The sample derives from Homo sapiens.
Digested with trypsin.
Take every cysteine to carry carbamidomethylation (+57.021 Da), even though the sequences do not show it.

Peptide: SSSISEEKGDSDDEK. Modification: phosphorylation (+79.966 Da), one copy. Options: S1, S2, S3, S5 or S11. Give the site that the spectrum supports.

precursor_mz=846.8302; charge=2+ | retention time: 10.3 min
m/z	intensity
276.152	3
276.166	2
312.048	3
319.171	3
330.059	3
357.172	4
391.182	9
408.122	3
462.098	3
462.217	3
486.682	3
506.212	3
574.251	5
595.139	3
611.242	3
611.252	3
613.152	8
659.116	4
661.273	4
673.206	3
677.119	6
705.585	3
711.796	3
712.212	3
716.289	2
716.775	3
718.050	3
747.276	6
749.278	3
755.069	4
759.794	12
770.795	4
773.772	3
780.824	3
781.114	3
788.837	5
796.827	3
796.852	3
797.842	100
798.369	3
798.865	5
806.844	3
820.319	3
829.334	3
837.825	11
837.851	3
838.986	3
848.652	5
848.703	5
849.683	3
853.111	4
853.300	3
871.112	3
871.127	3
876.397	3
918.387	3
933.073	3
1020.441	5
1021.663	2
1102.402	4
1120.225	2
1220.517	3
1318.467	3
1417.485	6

Agreement with y5 at 673.206, b10 at 1020.441 and y9 at 1102.402 is found for S11 but not for S5. Localization to S11 is in line with y5 at 673.206, b10 at 1020.441 and y9 at 1102.402; localization to S3 is not. A modification at S11 accounts for y13^2 at 759.794, b10 at 1020.441 and y9 at 1102.402, whereas one at S2 does not. The site of modification is S11; the peptide is SSSISEEKGDS(ph)DDEK.

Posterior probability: 0.99
Peak labels: y2 276.15; y3 391.18; y4 506.21; y5 673.21; y9 1102.40; y11 1318.47; y12^2 716.29; y13^2 759.79; b5 462.22; b10 1020.44; b13 1417.49; b14^2 773.77; y7-H3PO4 747.28; b4-H2O 357.17; prec-H3PO4^2 797.84; prec-H2O^2 837.83